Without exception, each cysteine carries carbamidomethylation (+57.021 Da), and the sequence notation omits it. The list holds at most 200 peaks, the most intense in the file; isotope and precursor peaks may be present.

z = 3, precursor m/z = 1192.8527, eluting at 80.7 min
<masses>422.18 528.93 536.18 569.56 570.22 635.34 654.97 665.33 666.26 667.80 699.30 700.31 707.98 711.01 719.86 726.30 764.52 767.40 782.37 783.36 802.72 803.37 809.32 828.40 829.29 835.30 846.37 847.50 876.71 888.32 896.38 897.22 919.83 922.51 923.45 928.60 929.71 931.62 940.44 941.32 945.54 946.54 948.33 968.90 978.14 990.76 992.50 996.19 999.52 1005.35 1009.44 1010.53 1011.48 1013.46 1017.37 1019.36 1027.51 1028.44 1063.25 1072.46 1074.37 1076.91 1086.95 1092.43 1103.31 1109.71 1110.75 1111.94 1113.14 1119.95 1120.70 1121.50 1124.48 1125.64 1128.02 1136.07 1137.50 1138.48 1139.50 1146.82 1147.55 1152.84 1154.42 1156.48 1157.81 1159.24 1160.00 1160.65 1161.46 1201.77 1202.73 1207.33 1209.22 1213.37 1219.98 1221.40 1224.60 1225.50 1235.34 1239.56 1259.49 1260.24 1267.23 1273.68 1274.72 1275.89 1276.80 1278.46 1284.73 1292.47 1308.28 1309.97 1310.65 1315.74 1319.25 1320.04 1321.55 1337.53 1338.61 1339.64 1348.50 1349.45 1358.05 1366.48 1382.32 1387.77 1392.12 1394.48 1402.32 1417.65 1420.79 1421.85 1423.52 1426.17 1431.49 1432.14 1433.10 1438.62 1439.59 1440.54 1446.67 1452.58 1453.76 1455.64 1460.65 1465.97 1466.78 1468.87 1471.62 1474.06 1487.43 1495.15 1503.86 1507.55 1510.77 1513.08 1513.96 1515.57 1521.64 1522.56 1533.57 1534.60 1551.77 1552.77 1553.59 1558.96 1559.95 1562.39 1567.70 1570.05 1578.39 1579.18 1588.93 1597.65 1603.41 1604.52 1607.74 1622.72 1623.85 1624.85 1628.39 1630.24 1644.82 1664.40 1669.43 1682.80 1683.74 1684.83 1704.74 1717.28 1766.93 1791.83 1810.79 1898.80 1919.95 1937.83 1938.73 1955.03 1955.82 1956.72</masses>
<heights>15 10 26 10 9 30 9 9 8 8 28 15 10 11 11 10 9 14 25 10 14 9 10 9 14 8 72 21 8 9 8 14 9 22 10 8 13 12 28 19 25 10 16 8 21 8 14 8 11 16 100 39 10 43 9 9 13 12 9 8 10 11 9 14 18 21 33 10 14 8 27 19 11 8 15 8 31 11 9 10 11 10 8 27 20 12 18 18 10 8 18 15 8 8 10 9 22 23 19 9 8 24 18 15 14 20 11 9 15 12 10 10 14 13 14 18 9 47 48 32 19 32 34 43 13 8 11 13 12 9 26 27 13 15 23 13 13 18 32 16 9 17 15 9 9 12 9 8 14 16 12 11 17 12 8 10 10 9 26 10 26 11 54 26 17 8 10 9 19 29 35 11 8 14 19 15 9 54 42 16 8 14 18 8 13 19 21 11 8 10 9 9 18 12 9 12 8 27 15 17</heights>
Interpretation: SHM(+15.99)PQETISFYTIAGSQDDNNSQYFYNGAM(+15.99)K
Confidence: firm, 98%
Formula: C154H222N40O55S2
Theoretical neutral mass: 3575.5246 Da
Explained intensity: 37%
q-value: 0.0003
Organism: Mesomycoplasma hyopneumoniae
Measured neutral mass: 3575.536 Da
Residues whose order the peaks leave open: S1-M3, P4-E6, T7-I8, F10-Y11, G15-S16, Q17-D18, G28-K31
Interpreted peaks: 422.18: y4, 536.18: y5, 699.30: y6, 700.31: y6 isotope, 719.86: b12++, 726.30: b6, 809.32: b7-H2O, 828.40: y7-H2O, 846.37: y7, 847.50: y7 isotope, 940.44: b8, 941.32: b8 isotope, 978.14: y17++, 1009.44: y8, 1010.53: y8 isotope, 1013.46: y18++, 1027.51: b9, 1063.25: b19++, 1119.95: b20++, 1120.70: y20++, 1137.50: y9, 1138.48: y9 isotope, 1156.48: b10-H2O, 1224.60: y10, 1284.73: b23++, 1319.25: y23++, 1321.55: y11-NH3, 1337.53: b11, 1338.61: y11, 1339.64: y11 isotope, 1366.48: b24++, 1426.17: y25++, 1438.62: b12, 1439.59: b25++, 1452.58: y12, 1453.76: y12 isotope, 1551.77: b13, 1552.77: b13 isotope, 1567.70: y13, 1578.39: b27++, 1603.41: y28++, 1622.72: b14, 1623.85: b14 isotope, 1810.79: y15

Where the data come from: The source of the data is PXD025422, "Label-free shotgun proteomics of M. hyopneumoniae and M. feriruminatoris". The study's record names Mesomycoplasma hyopneumoniae 232 and Mycoplasma feriruminatoris. Recorded for this sample: strain: 232; material: cells; medium: Hayflick medium without glucose with 0.5% sodium pyruvate; time: 48 h growth. Digestion: trypsin. Instrument = LTQ Orbitrap Velos; fragmentation = CID. MS2 resolution: low (0.5 m/z tolerance).